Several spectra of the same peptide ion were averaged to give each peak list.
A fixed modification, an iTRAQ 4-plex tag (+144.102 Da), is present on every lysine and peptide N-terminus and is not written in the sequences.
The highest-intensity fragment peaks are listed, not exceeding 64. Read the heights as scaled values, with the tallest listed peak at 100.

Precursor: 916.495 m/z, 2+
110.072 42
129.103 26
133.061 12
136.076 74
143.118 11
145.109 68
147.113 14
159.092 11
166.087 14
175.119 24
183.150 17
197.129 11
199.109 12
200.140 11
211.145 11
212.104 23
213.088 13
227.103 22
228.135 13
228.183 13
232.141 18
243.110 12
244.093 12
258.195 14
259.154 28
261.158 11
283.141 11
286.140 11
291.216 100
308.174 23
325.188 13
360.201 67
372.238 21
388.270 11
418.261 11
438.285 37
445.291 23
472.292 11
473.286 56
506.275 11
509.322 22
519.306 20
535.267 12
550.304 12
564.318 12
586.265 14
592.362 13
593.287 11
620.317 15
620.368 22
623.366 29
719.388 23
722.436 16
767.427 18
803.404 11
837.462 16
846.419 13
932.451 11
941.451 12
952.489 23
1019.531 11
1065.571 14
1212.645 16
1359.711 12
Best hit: SQIFFIDDVNAFK
ID confidence: 0.99
Modified residues: only the fixed ones
Formula: C81[13C]6H130N18[15N]2O23
Theoretical neutral mass: 1830.9760 Da
Matched intensity: 41%
Bond coverage: 12 of 12
Stretches of unproven order: none
Peak annotations: [(291.216, "y1"), (438.285, "y2"), (509.322, "y3"), (623.366, "y4"), (722.436, "y5"), (837.462, "y6"), (952.489, "y7"), (1065.571, "y8"), (1212.645, "y9"), (1359.711, "y10"), (232.141, "b1"), (360.201, "b2"), (473.286, "b3"), (767.427, "b5"), (445.291, "a3"), (145.109, "tag ion")]

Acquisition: Sample source (organism): Plasmodium falciparum. The spectra were recorded with HCD fragmentation.